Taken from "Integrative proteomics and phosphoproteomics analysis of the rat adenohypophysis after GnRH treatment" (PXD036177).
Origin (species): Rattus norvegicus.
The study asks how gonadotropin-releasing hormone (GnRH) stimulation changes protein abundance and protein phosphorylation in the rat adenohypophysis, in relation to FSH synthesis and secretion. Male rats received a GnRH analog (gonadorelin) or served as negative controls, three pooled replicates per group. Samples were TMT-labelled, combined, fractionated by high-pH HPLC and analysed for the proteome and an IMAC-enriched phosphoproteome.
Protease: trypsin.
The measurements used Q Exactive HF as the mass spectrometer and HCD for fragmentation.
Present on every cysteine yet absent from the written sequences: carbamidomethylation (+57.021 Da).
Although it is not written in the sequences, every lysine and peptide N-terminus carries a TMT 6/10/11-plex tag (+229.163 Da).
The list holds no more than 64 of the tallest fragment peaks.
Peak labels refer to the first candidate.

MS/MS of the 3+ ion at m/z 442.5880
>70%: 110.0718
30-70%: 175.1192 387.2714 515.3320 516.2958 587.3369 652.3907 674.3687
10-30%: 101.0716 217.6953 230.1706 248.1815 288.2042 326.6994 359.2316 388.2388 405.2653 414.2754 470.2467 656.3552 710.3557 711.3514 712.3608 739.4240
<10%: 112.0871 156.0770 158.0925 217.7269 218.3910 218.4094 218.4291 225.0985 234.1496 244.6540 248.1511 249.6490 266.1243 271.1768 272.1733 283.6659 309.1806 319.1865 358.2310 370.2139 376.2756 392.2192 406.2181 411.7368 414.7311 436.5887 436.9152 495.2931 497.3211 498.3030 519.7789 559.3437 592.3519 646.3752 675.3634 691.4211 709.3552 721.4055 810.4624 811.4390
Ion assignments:
175.1192: y1 +R
288.2042: y2 +L
387.2714: y3 +V
515.3320: y4 +Q
652.3907: y5 +H
326.6994: y5++
739.4240: y6 +S
370.2139: y6++
810.4624: y7 +A
388.2388: b2 +GT
516.2958: b3 +Q
587.3369: b4 +A
674.3687: b5 +S
406.2181: b6++ +H
470.2467: b7++ +Q
519.7789: b8++ +V
158.0925: y1-NH3
271.1768: y2-NH3
497.3211: y4-H2O
498.3030: y4-NH3
721.4055: y6-H2O
656.3552: b5-H2O
559.3437: a4
646.3752: a5
436.5887: precursor-H2O+++
436.9152: precursor-NH3+++
225.0985: int SH
266.1243: int HQ
101.0716: imm. Q
110.0718: imm. H
112.0871: imm. R-NH3
230.1706: intact tag
Assignment: GTQASHQVLR
ID confidence: almost certain, 99%
Alternatives: none close
Formula: C53[13C]4H97N18[15N]O17; Precursor mass error: +0.6 ppm; Bond coverage: 8 of 9; Measured neutral mass: 1324.742 Da